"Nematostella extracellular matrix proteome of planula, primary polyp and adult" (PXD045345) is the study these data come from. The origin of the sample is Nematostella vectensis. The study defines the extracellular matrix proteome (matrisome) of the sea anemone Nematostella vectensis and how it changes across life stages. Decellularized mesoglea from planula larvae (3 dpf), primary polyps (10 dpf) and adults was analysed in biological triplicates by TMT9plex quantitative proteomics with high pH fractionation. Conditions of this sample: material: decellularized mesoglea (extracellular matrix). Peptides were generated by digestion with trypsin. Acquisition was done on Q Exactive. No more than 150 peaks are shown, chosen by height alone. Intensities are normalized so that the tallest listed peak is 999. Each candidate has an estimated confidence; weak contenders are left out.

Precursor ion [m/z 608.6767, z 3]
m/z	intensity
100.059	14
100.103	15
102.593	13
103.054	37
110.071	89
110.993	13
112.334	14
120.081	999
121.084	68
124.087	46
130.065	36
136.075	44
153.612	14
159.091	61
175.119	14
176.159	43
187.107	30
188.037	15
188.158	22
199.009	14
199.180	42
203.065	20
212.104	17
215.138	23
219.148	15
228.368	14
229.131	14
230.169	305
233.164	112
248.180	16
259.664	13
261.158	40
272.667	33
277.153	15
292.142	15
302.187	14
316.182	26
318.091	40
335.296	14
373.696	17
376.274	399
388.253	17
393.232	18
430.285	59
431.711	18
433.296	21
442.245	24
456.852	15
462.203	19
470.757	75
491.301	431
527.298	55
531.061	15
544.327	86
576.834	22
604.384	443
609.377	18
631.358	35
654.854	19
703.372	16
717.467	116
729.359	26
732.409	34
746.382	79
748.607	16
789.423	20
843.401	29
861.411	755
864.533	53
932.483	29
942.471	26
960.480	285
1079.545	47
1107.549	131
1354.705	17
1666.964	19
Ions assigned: imm F = 120.081; b6 = 861.411; y3 = 604.384; y2 = 491.301; y1 = 376.274; cleaved tag = 230.169; b7 = 960.480; b8 = 1107.549; y4 = 717.467; internal FI-CO = 233.164; b3 = 544.327; b5 = 746.382; imm F 13C = 121.084; b2 = 430.285; b3-NH3 = 527.298; y5 = 864.533; internal FI = 261.158; internal SDD = 318.091; b4 = 631.358; b6-H2O = 843.401; a7 = 932.483; b7-H2O = 942.471; b5-NH3 = 729.359; internal SD = 203.065
Sequence: (+229.16)-SLNSDDVFILDK(+229.16), 0.99
Elemental formula: C76[13C]8H136N16[15N]2O26 | Calculated monoisotopic mass: 1823.0082 Da | Precursor mass error: +0.0 ppm | Intensity explained: 78% | Backbone bonds with an ion: 10 of 11 | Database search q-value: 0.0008 | Taxon: Nematostella vectensis | Observed mass: 1823.008 Da | Order not shown by the fragments: S1-L2